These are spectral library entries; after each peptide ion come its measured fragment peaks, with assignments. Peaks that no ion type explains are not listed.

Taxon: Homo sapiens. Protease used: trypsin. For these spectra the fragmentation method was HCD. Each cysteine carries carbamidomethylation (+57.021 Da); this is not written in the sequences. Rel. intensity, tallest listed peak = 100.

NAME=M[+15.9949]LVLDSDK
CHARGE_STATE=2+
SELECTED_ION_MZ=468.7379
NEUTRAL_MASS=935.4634
m/z	I(rel)	assignment
789.432	3	y7+
676.354	22	y6+
577.285	25	y5+
464.200	16	y4+
446.190	3	y4-H2O+
436.742	23	prec-CH4SO++
360.197	14	b3+
349.173	22	y3+
296.197	5	b3-CH4SO+
262.140	8	y2+
261.128	19	b2+
233.133	52	a2+
197.129	8	b2-CH4SO+
147.113	43	y1+
130.087	26	y1-NH3+
129.103	52	y1-H2O+
104.054	5	Imm-M
101.108	3	Imm-K
88.040	20	Imm-D
86.097	100	Imm-L/I
84.082	58	Imm-K-NH3
72.082	45	Imm-V
$$$$
ID confidence: secure, 99%

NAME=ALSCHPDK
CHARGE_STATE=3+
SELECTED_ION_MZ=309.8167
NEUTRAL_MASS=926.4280
m/z	I(rel)	assignment
496.254	3	y4+
478.241	3	y4-H2O+
385.128	3	internal SCH
372.162	3	y6++
359.193	10	y3+
262.142	6	y2+
185.129	3	b2+
157.134	23	a2+
147.113	26	y1+
130.087	18	y1-NH3+
129.103	28	y1-H2O+
110.072	14	Imm-H
88.040	5	Imm-D
86.097	100	Imm-L/I
84.082	35	Imm-K-NH3
74.061	10	y1++
70.066	46	Imm-P
$$$$
ID confidence: secure, 98%

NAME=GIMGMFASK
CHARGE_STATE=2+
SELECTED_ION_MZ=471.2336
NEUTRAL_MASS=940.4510
m/z	I(rel)	assignment
771.349	5	y7+
640.316	7	y6+
452.255	2	y4+
407.178	1	internal GMFA
336.140	2	internal GMF
320.112	1	internal MGM
305.183	9	y3+
234.146	3	y2+
189.070	1	internal MG
171.113	9	b2+
147.113	8	y1+
143.118	37	a2+
130.087	5	y1-NH3+
129.103	11	y1-H2O+
120.081	12	Imm-F
104.054	12	Imm-M
86.097	100	Imm-L/I
84.082	11	Imm-K-NH3
$$$$
ID confidence: secure, 99%

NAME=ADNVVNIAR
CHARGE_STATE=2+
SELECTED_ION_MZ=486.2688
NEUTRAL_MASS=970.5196
m/z	I(rel)	assignment
785.473	5	y7+
671.421	7	y6+
572.353	50	y5+
473.285	25	y4+
400.186	4	b4+
398.241	16	internal VNIA
372.190	8	a4+
359.240	5	y3+
301.115	19	b3+
246.157	6	y2+
229.133	3	y2-NH3+
187.072	15	b2+
175.120	40	y1+
159.077	12	a2+
158.092	6	y1-NH3+
112.088	9	Imm-R-NH3
88.040	13	Imm-D
87.056	37	Imm-N
86.097	100	Imm-L/I
72.082	43	Imm-V
$$$$
ID confidence: secure, 99%